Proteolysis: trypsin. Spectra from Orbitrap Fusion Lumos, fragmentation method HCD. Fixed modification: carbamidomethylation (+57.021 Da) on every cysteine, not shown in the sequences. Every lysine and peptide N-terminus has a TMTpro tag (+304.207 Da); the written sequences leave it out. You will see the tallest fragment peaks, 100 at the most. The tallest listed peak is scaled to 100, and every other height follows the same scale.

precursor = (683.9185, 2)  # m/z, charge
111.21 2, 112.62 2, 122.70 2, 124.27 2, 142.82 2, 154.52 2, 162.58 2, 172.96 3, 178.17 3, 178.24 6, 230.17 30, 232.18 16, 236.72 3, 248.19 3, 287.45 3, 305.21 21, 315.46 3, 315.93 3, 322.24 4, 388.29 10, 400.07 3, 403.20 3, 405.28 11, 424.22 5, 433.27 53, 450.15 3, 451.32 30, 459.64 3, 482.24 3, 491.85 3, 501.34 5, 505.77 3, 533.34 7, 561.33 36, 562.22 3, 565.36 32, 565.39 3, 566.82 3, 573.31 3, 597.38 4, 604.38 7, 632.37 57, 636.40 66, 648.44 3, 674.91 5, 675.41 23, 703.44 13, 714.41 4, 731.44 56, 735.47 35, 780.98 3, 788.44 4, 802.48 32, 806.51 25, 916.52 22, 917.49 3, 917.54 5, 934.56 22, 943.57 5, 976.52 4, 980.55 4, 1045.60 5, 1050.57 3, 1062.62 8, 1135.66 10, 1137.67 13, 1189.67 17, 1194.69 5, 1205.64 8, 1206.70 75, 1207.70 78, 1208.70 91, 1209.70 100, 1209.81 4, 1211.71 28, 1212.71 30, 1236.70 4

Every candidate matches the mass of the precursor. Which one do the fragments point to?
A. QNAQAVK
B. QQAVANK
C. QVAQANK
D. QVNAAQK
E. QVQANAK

B = QQAVANK.

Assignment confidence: 0.99
Fragment assignments: 305.21 (cleaved tag), 405.28 (a1+), 433.27 (b1+), 451.32 (y1+), 533.34 (a2+), 561.33 (b2+), 565.36 (y2+), 604.38 (a3+), 632.37 (b3+), 636.40 (y3+), 674.91 (prec-H2O++), 675.41 (prec-NH3++), 703.44 (a4+), 714.41 (b4-NH3+), 731.44 (b4+), 735.47 (y4+), 802.48 (b5+), 806.51 (y5+), 916.52 (b6+), 917.54 (y6-NH3+), 934.56 (y6+)